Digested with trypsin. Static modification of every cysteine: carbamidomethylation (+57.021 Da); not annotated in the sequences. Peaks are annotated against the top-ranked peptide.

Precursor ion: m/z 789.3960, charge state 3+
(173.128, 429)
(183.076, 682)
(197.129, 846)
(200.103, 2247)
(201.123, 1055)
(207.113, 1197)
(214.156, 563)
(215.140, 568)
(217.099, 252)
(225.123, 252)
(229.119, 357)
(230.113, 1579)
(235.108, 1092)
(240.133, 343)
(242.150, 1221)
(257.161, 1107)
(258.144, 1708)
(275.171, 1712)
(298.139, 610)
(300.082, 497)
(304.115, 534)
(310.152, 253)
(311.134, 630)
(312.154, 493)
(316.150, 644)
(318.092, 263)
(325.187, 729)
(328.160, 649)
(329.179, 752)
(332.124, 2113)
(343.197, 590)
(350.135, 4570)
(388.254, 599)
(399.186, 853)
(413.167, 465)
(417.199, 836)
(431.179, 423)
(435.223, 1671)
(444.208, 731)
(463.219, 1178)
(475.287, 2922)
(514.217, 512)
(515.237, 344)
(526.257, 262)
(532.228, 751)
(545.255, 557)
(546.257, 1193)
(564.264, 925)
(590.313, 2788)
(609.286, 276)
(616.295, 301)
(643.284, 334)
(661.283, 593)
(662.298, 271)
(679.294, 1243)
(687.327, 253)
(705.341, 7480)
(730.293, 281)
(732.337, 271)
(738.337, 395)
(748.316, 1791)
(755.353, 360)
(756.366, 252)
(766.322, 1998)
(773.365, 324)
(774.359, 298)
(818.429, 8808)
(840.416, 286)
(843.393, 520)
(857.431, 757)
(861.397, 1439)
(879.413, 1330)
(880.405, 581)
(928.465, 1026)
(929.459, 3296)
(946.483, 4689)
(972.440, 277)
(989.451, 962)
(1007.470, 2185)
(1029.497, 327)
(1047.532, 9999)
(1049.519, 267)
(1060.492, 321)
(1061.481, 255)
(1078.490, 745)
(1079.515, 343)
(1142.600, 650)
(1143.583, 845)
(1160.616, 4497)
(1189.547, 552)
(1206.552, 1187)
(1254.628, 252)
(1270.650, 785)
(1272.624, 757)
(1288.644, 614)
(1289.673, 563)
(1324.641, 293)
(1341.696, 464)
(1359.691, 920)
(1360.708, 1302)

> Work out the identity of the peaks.
1047.532: y9+, 818.429: y7+, 705.341: y6+, 946.483: y8+, 350.135: b3+, 1160.616: y10+, 929.459: y8-NH3+, 475.287: y4+, 590.313: y5+, 200.103: int QA, 1007.470: b9+, 332.124: b3-H2O+, 766.322: b7+, 748.316: b7-H2O+, 275.171: y2+, 258.144: y2-NH3+, 435.223: a4+, 230.113: int TQ, 861.397: b8-H2O+, 879.413: b8+, 679.294: b6+, 242.150: int LQ, 207.113: a2+, 546.257: b5-H2O+, 1206.552: b11+, 463.219: b4+, 257.161: y2-H2O+, 235.108: b2+, 201.123: int SL, 928.465: y8-H2O+, 989.451: b9-H2O+, 564.264: b5+, 197.129: int LT-H2O, 1143.583: y10-NH3+, 417.199: int SDLT, 1270.650: y11-H2O+, 329.179: int SLQ, 444.208: int DSLQ, 325.187: int QLT-H2O, 1142.600: y10-H2O+, 328.160: int QAQ, 316.150: int SDL, 298.139: int SDL-H2O, 388.254: y3+, 661.283: b6-H2O+, 343.197: int QLT, 215.140: int LT, 214.156: int LQ-CO, 1189.547: b11-NH3+, 304.115: int TDS, 300.082: int DDS-H2O, 1341.696: y12-H2O+, 173.128: int SL-CO, 431.179: int IDDS, 229.119: int DL, 1060.492: b10-H2O+, 318.092: int DDS, 1061.481: b10-NH3+, 687.327: y6-H2O+, 217.099: b2-H2O+

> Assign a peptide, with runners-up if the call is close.
FSDLTDSLQAQLTQIDDSIQK (near certain)

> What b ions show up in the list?
b2, b3, b4, b5, b6, b7, b8, b9 and b11.

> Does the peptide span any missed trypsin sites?
No.

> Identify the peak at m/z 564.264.
mz=564.264; ion=b5+; description=the first 5 residues (FSDLT), charge 1+

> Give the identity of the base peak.
m/z 1047.532 represents y9+, namely the last 9 residues (TQIDDSIQK), charge 1+.